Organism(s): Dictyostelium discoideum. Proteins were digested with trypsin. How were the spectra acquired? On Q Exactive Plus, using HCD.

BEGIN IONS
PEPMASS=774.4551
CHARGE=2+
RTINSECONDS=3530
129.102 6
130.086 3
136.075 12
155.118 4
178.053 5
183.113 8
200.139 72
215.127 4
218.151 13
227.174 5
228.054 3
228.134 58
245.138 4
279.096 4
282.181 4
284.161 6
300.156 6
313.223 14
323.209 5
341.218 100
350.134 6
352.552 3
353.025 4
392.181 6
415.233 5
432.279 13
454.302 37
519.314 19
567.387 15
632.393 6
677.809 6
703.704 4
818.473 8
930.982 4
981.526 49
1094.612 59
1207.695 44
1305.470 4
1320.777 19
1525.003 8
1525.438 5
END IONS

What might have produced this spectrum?
NLLILYDAISTLAK, 99%

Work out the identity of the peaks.
y2	218.151
y4	432.279
y5	519.314
y6	632.393
y9	981.526
y10	1094.612
y11	1207.695
y12	1320.777
b2	228.134
b3	341.218
b4	454.302
b5	567.387
y1-18	129.102
y1-17	130.086
b3-18	323.209
a2	200.139
a3	313.223
internal LL	227.174
internal YD	279.096
internal DAI	300.156
internal YDA	350.134
internal LYD	392.181
immonium Y	136.075

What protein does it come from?
Transportin (tnpo, Q55CQ7), residues 571 to 584.

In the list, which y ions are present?
y2, y4, y5, y6, y9, y10, y11 and y12.